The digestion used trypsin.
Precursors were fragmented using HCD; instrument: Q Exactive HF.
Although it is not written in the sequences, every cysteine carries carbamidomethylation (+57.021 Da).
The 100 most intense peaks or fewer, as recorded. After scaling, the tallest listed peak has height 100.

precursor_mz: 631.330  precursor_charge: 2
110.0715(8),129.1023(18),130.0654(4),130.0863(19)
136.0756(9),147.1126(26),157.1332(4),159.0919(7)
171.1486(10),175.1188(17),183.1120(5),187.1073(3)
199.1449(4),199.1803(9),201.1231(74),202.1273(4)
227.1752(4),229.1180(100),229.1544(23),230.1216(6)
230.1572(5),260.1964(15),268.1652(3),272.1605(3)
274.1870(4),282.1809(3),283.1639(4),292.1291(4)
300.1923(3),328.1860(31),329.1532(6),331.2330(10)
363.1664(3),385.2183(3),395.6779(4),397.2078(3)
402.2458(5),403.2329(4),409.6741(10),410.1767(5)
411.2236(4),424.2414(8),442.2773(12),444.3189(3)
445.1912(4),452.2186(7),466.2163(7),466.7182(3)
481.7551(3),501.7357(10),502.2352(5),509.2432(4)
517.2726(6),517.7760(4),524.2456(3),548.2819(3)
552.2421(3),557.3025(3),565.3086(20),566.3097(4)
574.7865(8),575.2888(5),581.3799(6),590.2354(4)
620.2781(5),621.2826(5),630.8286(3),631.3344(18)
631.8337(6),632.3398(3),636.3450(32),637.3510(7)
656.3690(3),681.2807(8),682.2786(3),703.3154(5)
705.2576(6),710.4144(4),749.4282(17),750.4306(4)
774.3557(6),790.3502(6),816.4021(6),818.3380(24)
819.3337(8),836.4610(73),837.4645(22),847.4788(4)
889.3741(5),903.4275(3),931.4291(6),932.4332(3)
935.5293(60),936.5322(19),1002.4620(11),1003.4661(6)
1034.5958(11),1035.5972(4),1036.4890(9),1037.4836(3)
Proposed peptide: IDADHEHIAIK
Posterior probability: 99%
Monoisotopic mass: 1260.6463 Da
Bonds covered: 10 of 10
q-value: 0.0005
Neutral mass: 1260.645 Da
Specificity: one end was not made by the enzyme
Order taken from the database: none
Fragment annotation: 147.1126 y1 +K, 260.1964 y2 +I, 331.2330 y3 +A, 444.3189 y4 +I, 581.3799 y5 +H, 710.4144 y6 +E, 847.4788 y7 +H, 424.2414 y7++, 481.7551 y8++ +D, 517.2726 y9++ +A, 574.7865 y10++ +D, 229.1180 b2 +ID, 552.2421 b5 +ADH, 681.2807 b6 +E, 818.3380 b7 +H, 409.6741 b7++, 931.4291 b8 +I, 466.2163 b8++, 1002.4620 b9 +A, 501.7357 b9++, 129.1023 y1-H2O, 130.0863 y1-NH3, 201.1231 a2, 272.1605 a3, 524.2456 a5, 790.3502 a7, 903.4275 a8, 110.0715 imm(H), 202.1273 a2 isotope, 230.1216 b2 isotope, 410.1767 b7++ isotope, 466.7182 b8++ isotope, 502.2352 b9++ isotope, 517.7760 y9++ isotope, 575.2888 y10++ isotope, 682.2786 b6 isotope, 932.4332 b8 isotope, 1003.4661 b9 isotope